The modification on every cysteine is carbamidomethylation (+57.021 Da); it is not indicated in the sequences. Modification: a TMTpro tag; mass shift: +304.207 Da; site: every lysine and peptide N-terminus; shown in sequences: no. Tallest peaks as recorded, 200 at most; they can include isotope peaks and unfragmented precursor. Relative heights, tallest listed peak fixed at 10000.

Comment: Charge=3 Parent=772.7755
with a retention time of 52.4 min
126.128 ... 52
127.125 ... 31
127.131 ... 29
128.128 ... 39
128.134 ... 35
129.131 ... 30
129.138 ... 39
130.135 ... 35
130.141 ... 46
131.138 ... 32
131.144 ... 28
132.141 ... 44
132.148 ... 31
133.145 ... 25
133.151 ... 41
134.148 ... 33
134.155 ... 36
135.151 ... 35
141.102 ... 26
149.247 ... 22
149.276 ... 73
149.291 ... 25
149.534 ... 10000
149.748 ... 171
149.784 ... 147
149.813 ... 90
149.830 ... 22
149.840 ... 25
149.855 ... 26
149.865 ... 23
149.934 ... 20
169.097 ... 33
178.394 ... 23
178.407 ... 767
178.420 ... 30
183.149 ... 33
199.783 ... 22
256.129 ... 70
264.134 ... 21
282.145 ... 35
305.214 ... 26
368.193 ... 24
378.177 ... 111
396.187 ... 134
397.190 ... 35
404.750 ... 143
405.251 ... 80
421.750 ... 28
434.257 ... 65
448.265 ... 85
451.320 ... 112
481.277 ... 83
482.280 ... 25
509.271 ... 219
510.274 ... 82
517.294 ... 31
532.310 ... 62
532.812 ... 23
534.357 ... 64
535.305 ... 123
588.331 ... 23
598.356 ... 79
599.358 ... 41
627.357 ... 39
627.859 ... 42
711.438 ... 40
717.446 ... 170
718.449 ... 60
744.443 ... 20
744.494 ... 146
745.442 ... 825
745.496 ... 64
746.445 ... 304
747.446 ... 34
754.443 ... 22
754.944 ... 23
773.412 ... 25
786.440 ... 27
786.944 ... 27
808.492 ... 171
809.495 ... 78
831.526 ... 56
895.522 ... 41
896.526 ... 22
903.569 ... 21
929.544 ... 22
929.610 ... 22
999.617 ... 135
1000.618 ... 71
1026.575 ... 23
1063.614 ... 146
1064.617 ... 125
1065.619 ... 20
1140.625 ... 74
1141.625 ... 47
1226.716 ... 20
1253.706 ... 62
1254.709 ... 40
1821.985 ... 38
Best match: ETPLPPSNLPASPLM[Oxidation]K
Estimated confidence: 90%
Modifications: oxidation on M15 | Elemental formula: C92[13C]14H176N20[15N]4O30S | Intensity explained: 26% | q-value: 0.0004 | Protein match: E3 ubiquitin-protein ligase TRIM13 (TRIM13, O60858) | Position in protein: 264-279 | Species: Homo sapiens | Order not fixed by the main ion series: P3-L4, P5-S7, P10-A11
Fragment annotation: 126.128 reporter, 127.125 reporter, 127.131 reporter, 128.128 reporter, 128.134 reporter, 129.131 reporter, 129.138 reporter, 130.135 reporter, 130.141 reporter, 131.138 reporter, 131.144 reporter, 132.141 reporter, 132.148 reporter, 133.145 reporter, 133.151 reporter, 134.148 reporter, 134.155 reporter, 135.151 reporter, 305.214 intact tag, 404.750 y4++, 405.251 y4++ M+1, 434.257 b1, 448.265 y5++, 451.320 y1, 517.294 b2-H2O, 532.310 y7++, 532.812 y7++ M+1, 534.357 y2-CH4SO, 535.305 b2, 598.356 y2, 599.358 y2 M+1, 711.438 y3, 717.446 a4, 718.449 a4 M+1, 744.494 y4-CH4SO, 745.442 b4, 745.496 y4-CH4SO M+1, 746.445 b4 M+1, 747.446 b4 M+2, 754.443 y12-CH4SO++, 754.944 y12-CH4SO++ M+1, 786.440 y12++, 786.944 y12++ M+1, 808.492 y4, 809.495 y4 M+1, 831.526 y5-CH4SO, 895.522 y5, 896.526 y5 M+1, 999.617 y7-CH4SO, 1000.618 y7-CH4SO M+1, 1026.575 b7, 1063.614 y7, 1064.617 y7 M+1, 1065.619 y7 M+2, 1140.625 b8, 1141.625 b8 M+1, 1253.706 b9, 1254.709 b9 M+1

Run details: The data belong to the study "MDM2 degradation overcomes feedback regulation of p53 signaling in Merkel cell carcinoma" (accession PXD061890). Material from Homo sapiens was analysed. Protease used: trypsin. The fragmentation method was HCD, and the measurements were made on Orbitrap Fusion Lumos.